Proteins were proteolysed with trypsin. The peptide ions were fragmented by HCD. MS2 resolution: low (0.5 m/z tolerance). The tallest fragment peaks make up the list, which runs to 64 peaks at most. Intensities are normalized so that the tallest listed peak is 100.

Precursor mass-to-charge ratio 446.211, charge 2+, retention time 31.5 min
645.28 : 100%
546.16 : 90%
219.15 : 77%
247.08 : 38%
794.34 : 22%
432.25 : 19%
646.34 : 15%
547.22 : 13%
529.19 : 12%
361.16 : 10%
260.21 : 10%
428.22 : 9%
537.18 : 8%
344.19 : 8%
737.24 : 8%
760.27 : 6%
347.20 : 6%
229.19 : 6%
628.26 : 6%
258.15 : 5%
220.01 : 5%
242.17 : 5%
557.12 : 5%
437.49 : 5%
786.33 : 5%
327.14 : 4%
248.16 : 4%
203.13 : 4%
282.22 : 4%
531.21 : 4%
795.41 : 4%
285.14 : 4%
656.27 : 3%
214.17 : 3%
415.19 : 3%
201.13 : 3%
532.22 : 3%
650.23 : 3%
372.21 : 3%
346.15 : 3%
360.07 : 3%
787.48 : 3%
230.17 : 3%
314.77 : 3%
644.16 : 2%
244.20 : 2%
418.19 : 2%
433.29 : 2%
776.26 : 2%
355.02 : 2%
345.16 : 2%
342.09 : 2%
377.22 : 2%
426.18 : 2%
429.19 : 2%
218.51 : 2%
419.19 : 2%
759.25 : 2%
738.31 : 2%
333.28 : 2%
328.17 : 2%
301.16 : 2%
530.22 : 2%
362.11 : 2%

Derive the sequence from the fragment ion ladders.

With m/z 446.211 and charge 2+, the precursor has a neutral mass of 890.407 Da.

Reading from the C-terminal end, the y series starts at water plus a proton (19.018):
y2 361.16: +342.14 = a gap that fits R + W (order open)
y3 432.25: +71.09 = A
y4 546.16: +113.91 = N
y5 645.28: +99.12 = V
y6 776.26: +130.98 = M
Last y ion to whole peptide (MH+): 115.15 = D

The b series goes from the N-terminus, and its starting value is a proton (1.007):
b2 247.08: +246.07 = a gap that fits D + M, or F + V, or M(+15.99) + V (order open)
b3 346.15: +99.07 = V
b5 531.21: +185.06 = a gap that fits A + N, or G + K/Q (order open)
Subtract the last b ion from the whole peptide (MH+, less water): 342.19 = a gap that fits R + W (order open)

That gives DMVNA<gap 342.14>; these steps do not settle the rest.

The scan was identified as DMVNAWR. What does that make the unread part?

The gap of 342.14 is WR, calculated 342.180.
Peptide mass: 890.407 Da (calculated).

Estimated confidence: near certain, 99%
Labelled peaks: 645.28 y_5; 546.16 y_4; 219.15 a_2; 247.08 b_2; 432.25 y_3; 646.34 y_5 M+1; 547.22 y_4 M+1; 529.19 y_4-NH3; 361.16 y_2; 344.19 y_2-NH3; 628.26 y_5-NH3; 531.21 b_5; 415.19 y_3-NH3; 346.15 b_3; 433.29 y_3 M+1; 776.26 y_6; 530.22 y_4-NH3 M+1; 362.11 y_2 M+1